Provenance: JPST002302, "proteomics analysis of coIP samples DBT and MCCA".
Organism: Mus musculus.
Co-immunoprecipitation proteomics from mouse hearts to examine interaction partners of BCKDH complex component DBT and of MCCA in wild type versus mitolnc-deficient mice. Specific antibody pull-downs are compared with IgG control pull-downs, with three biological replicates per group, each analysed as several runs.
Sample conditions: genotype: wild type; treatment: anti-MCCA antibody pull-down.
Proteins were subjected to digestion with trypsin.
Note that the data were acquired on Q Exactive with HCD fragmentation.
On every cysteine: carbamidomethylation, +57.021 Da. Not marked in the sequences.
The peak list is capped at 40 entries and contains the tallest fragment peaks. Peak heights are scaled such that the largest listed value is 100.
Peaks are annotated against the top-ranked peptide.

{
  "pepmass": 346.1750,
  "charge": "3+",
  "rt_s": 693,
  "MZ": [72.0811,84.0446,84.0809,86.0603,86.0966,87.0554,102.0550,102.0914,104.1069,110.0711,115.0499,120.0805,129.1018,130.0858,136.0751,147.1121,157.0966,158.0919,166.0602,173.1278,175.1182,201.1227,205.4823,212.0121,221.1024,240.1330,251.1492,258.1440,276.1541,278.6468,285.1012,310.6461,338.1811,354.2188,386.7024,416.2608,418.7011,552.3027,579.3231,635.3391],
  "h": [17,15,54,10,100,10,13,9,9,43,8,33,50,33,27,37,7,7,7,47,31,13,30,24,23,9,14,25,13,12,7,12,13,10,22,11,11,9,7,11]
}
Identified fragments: Imm-E-H2O = 84.0446; Imm-K-NH3 = 84.0809; Imm-L/I = 86.0966; Imm-E = 102.0550; Imm-H = 110.0711; y1-H2O = 129.1018; y1-NH3 = 130.0858; Imm-Y = 136.0751; y1 = 147.1121; a2 = 173.1278; b2 = 201.1227; LH internal = 251.1492; y2-H2O = 258.1440; y2 = 276.1541; HM[+15.9949] internal = 285.1012; b3 = 338.1811; y6-CH4SO 2+ = 386.7024; y6 2+ = 418.7011; y4 = 552.3027; y5-CH4SO = 635.3391
Proposed sequence: SLHM[+15.9949]YLEK
How sure: 99%
PTMs: oxidation on M4
Formula: C46H73N11O14S
Calculated monoisotopic mass: 1035.5059 Da
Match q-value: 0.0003
Taxon: Mus musculus
Precursor neutral mass: 1035.503 Da
Order not shown by the fragments: S1-L2, Y5-L6